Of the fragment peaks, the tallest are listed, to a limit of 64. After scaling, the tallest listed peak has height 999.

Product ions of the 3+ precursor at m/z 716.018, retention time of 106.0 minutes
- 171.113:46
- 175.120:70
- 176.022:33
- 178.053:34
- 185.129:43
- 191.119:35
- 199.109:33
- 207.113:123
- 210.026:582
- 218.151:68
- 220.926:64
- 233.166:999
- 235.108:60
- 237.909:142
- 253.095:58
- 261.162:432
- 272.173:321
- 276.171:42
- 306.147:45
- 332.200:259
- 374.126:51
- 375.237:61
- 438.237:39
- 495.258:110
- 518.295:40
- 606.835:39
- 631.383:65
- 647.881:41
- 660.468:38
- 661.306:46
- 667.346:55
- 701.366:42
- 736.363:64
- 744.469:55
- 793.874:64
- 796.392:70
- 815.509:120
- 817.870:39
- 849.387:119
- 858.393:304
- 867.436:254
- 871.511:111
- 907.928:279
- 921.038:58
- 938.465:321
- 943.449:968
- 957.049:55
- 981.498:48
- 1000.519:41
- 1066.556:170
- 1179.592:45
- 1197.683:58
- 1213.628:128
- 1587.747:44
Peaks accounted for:
218.151	y2 +AK
438.237	y4 +GY
495.258	y5 +G
667.346	y7 +TA
796.392	y8 +E
938.465	y10 +AA
1066.556	y11 +K
1213.628	y12 +F
736.363	y14(2+) +EE
793.874	y15(2+) +D
858.393	y16(2+) +E
907.928	y17(2+) +V
943.449	y18(2+) +A
261.162	b2 +FL
332.200	b3 +A
849.387	y16-18(2+)
233.166	a2
171.113	internal AV
185.129	internal LA
207.113	internal YA-28
235.108	internal YA
276.171	internal FK
Leading candidate: FLAVEDEEFKAAETAGGYAK [medium, 70%]; or FIAVEDEEFKAAETAGGYAK [very low, 30%]
I/L variants: identical fragment masses.
Measured neutral mass: 2145.032 Da

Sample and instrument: Protease: trypsin. MS used: Q Exactive.